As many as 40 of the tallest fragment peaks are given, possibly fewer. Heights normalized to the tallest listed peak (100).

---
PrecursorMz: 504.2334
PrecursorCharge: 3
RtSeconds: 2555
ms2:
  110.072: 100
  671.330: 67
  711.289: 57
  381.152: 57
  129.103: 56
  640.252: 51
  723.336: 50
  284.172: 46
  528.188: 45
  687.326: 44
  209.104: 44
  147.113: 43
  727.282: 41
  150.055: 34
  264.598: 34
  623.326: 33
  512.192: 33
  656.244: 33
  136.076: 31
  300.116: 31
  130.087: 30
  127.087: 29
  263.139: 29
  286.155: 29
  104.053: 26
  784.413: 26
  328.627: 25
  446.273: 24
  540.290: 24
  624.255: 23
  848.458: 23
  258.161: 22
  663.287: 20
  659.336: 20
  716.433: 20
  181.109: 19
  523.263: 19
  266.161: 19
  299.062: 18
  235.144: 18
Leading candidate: HAGDM(+15.99)AGAIMQQHK
How sure: 0.99
Modified residues: oxidation on M5; Monoisotopic mass: 1509.6817 Da; Mass error: -2.2 ppm; Bonds covered: 11 of 13; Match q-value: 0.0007; Peptide ends: one end was not made by the enzyme
Ions assigned:
ion	m/z
immonium M	104.053
immonium H	110.072
y1-H2O	129.103
y1-NH3	130.087
y1	147.113
a2	181.109
b2	209.104
b5^2+	264.598
y2-H2O	266.161
y2	284.172
b6^2+	300.116
b7^2+	328.627
b4	381.152
y4-NH3	523.263
b5	528.188
y4	540.290
b7	656.244
b8-CH4SO	663.287
y5	671.330
y13^2+	687.326
b8	727.282
y6	784.413

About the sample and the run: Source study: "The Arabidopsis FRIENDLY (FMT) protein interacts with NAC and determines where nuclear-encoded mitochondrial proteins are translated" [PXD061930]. Biological source: Arabidopsis thaliana. Sample details: material: seedlings; time: 8 days growth, 6 h biotin labelling; medium: liquid medium; extract: streptavidin-purified biotinylated proteins, on-bead trypsin digest. The peptides come from proteins digested with trypsin. The instrument was Q Exactive Plus.